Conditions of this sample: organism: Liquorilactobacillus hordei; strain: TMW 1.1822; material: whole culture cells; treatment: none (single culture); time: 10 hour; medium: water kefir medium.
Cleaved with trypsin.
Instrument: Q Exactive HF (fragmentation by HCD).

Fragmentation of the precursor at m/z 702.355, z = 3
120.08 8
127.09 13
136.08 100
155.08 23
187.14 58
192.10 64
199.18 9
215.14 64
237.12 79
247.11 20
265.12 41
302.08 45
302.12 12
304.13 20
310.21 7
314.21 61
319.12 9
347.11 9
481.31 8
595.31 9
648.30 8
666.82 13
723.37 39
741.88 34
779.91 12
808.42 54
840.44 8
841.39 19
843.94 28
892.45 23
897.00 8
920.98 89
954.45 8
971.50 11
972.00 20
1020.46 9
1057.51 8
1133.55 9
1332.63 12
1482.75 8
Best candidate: YTGPAGLIAQLEKDEENTR [firm]
Elemental formula: C90H145N25O33
Bond coverage: 11 of 18
Observed mass: 2104.043 Da
Annotation:
int. GP-CO 127.09
immonium Y 136.08
int. GP 155.08
a2 237.12
b2-H2O 247.11
b2 265.12
b3-H2O 304.13
y16+++ 595.31
y5 648.30
y11++ 666.82
y12++ 723.37
y13++ 779.91
y14++ 808.42
y15++ 843.94
y16++ 892.45
y17++ 920.98
y18++ 971.50
y18++ 13C 972.00
y8 1020.46
y9 1133.55
y11 1332.63